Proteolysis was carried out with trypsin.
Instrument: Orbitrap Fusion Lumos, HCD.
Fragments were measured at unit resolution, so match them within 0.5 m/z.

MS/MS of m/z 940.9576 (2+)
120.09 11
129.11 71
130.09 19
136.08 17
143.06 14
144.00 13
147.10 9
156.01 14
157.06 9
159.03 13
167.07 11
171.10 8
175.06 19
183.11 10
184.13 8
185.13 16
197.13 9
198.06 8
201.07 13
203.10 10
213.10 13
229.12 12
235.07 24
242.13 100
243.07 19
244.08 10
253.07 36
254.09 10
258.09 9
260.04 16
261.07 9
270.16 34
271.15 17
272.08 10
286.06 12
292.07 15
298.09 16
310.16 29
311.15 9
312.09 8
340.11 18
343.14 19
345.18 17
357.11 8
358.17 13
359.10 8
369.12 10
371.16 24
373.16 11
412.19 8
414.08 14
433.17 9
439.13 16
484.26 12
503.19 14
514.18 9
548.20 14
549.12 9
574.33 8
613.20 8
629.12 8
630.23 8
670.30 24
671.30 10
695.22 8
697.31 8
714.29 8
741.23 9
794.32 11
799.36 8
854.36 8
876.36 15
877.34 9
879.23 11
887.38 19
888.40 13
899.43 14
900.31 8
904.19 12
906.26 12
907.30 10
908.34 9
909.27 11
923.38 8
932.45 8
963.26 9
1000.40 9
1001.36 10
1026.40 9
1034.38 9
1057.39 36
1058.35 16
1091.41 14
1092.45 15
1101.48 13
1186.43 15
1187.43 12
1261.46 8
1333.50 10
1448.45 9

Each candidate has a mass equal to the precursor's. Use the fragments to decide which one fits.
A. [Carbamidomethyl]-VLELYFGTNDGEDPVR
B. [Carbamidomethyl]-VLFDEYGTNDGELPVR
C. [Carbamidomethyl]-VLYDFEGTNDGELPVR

C fits best. Matched b and y ions by option: 5 for A, 10 for B and 16 for C.

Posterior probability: 85%
Ions assigned:
m/z 120.09: immonium F
m/z 129.11: a1
m/z 136.08: immonium Y
m/z 175.06: y1
m/z 242.13: a2
m/z 270.16: b2
m/z 371.16: y3
m/z 433.17: b3
m/z 484.26: y4
m/z 548.20: b4
m/z 613.20: y5
m/z 670.30: y6
m/z 671.30: y6 13C
m/z 695.22: b5
m/z 899.43: y8
m/z 900.31: y8 13C
m/z 1000.40: y9
m/z 1057.39: y10
m/z 1058.35: y10 13C
m/z 1186.43: y11
m/z 1187.43: y11 13C
m/z 1333.50: y12
m/z 1448.45: y13